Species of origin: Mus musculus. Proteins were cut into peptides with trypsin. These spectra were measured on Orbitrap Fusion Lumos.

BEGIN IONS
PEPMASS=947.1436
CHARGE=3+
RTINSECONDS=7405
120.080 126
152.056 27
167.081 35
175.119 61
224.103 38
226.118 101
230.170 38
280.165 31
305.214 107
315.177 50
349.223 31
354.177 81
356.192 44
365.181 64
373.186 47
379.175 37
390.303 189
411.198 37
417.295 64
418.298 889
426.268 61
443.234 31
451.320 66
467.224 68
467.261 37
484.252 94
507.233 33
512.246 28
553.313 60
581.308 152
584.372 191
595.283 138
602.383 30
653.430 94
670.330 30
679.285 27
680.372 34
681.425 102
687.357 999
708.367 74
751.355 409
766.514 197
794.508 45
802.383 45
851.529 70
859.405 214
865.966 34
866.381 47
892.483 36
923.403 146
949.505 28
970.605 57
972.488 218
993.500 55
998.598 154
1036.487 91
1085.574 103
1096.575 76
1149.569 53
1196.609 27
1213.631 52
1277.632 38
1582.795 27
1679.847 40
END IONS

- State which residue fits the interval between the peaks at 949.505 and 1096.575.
  Gap: 147.070 | Match: phenylalanine (F) | Residue mass: 147.068

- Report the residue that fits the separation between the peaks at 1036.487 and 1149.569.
  A gap of 113.082 fits leucine or isoleucine (L/I), residue mass 113.084.

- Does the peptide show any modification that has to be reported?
  Reportable modification: yes; a TMTpro tag on the N-terminus, phosphorylation on S3 and oxidation on M22.

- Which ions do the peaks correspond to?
  175.12 y1, 379.18 y3, 507.23 y4, 751.36 y6, 866.38 y7, 923.40 y8, 1036.49 y9, 1149.57 y10, 1277.63 y11, 418.30 b1, 892.48 b5, 949.51 b6, 1096.58 b7, 315.18 y3-CH4SO, 443.23 y4-CH4SO, 687.36 y6-CH4SO, 802.38 y7-CH4SO, 859.41 y8-CH4SO, 972.49 y9-CH4SO, 1085.57 y10-CH4SO, 1213.63 y11-CH4SO, 1582.80 y15-CH4SO, 1679.85 y16-CH4SO, 584.37 b3-H3PO4, 681.43 b4-H3PO4, 794.51 b5-H3PO4, 851.53 b6-H3PO4, 998.60 b7-H3PO4, 390.30 a1, 226.12 int PQ, 354.18 int PQQ, 373.19 int PFQ, 411.20 int GPQQ, 467.22 int PSGPQ, 467.26 int PQQL, 595.28 int PSGPQQ, 679.29 int PS(+79.97)PIGF, 120.08 imm(F), 305.21 whole tag

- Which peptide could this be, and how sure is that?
  (+304.21)-IPS(+79.97)PIGFPSGPQQLLGDPFQGM(+15.99)R
ID confidence: near certain

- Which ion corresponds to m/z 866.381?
  The m/z 866.381 peak is y7, meaning the last 7 residues (DPFQGMR), charge 1+.

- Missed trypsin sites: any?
  None were missed.